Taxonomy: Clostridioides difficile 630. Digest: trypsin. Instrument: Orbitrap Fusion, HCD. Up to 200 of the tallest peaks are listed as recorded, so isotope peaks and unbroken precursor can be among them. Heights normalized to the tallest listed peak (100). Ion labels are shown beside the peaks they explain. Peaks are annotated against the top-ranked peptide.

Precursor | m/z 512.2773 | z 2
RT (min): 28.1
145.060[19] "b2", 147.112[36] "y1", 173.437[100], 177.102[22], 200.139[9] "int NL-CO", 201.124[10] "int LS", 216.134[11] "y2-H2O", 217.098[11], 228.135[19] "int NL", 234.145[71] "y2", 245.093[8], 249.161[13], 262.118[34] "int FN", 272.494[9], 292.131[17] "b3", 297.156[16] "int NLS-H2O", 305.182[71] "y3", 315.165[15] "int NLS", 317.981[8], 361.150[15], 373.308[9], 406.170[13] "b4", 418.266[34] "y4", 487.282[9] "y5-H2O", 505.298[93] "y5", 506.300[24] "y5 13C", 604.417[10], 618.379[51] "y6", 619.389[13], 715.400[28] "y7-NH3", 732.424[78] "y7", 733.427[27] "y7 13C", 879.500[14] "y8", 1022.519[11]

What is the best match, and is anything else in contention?
SGFNLSIASK (very high)

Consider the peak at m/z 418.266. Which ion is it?
The ion at m/z 418.266 is y4, corresponding to the last 4 residues (IASK), charge 1+.

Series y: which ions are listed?
y1, y2, y3, y4, y5, y6, y7 and y8.

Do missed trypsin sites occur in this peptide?
Count: 0.